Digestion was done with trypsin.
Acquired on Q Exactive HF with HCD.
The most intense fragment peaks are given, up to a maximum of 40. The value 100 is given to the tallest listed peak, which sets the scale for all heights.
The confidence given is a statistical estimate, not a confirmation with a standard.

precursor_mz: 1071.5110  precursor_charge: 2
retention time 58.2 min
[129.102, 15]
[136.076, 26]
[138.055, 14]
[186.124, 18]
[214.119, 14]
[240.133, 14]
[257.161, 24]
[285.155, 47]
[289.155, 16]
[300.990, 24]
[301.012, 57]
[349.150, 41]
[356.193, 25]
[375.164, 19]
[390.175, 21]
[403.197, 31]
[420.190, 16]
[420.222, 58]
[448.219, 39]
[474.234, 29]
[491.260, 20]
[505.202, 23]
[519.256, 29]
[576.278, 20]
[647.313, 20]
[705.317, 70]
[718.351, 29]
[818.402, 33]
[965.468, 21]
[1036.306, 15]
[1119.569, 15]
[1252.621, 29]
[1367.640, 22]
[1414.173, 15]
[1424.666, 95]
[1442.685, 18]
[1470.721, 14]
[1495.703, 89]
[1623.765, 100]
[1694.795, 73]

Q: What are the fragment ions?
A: 390.175 y3+ | 505.202 y4+ | 705.317 y5+ | 818.402 y6+ | 965.468 y7+ | 1252.621 y10+ | 1367.640 y11+ | 1424.666 y12+ | 1495.703 y13+ | 1623.765 y15+ | 1694.795 y16+ | 349.150 b4+ | 448.219 b5+ | 519.256 b6+ | 576.278 b7+ | 647.313 b8+ | 718.351 b9+ | 420.222 a5+ | 491.260 a6+ | 214.119 int. GGV | 285.155 int. AGGV | 136.076 imm Y

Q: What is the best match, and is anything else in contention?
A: YAGGVAGAAGDSSLFIK[+72.0211]DHAY (prob. 0.90)

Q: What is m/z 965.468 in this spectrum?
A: m/z 965.468 is labelled y7+, which refers to the last 7 residues (FIKDHAY), charge 1+.

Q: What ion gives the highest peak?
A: Peak at m/z 1623.765, assigned y15+: the last 15 residues (GAAGDSSLFIKDHAY), charge 1+.

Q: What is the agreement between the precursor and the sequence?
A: The calculated m/z equals 1071.5106; accordingly, the error equals +0.4 ppm.